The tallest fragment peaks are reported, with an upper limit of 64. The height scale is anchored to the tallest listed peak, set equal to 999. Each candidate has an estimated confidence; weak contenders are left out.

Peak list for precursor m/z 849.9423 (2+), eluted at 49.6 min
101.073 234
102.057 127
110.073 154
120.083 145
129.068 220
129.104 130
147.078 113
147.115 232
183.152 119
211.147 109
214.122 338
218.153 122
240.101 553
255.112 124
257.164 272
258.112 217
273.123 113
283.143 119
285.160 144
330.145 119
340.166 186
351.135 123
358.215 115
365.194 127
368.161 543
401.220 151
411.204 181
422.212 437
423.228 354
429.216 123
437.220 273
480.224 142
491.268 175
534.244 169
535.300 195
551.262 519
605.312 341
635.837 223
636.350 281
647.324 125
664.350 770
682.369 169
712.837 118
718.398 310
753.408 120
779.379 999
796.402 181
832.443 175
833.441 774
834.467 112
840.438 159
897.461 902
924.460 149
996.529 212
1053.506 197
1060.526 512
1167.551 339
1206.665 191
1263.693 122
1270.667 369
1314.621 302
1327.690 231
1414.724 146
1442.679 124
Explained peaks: y(1) +K = 147.115, y(2) +A = 218.153, y(3) +M[Oxidation] = 365.194, y(4) +G = 422.212, y(5) +I = 535.300, y(6) +F = 682.369, y(7) +A = 753.408, y(8) +S = 840.438, y(9) +G = 897.461, y(10) +Y = 1060.526, y(12) +PL = 1270.667, y(12)^2 = 635.837, y(13) +G = 1327.690, y(13)^2 = 664.350, y(14) +S = 1414.724, b(3) +VGG = 214.122, b(4) +A = 285.160, b(6) +SG = 429.216, y(4)-CH4SO = 358.215, y(10)-CH4SO = 996.529, y(12)-CH4SO = 1206.665, y(13)-CH4SO = 1263.693, b(6)-H2O = 411.204, a(2) = 129.104, a(4) = 257.164, a(6) = 401.220, internal GGAS = 273.123, imm(F) = 120.083
Proposed sequence: VGGASGPLYGSAFIGM[Oxidation]AK - near certain, 99%
PTMs: oxidation on M16
Formula: C76H119N19O23S
Calculated mass: 1697.8447 Da
Precursor mass error: +14.9 ppm
Matched intensity: 43%
Protein: phosphoenolpyruvate--glycerone phosphotransferase (dhaL, A0AAW9K7H3)
Residues: 74-91
Species: Carnobacterium maltaromaticum
Measured neutral mass: 1697.870 Da
Residues the ladder does not order: V1-G3, P7-L8

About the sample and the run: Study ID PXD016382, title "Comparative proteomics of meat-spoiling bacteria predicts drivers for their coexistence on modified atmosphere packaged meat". The sample: material: bacterial cells; medium: meat simulation medium; time: exponential growth phase. The proteins were cleaved with trypsin. Spectra from Q Exactive HF-X, fragmentation method HCD.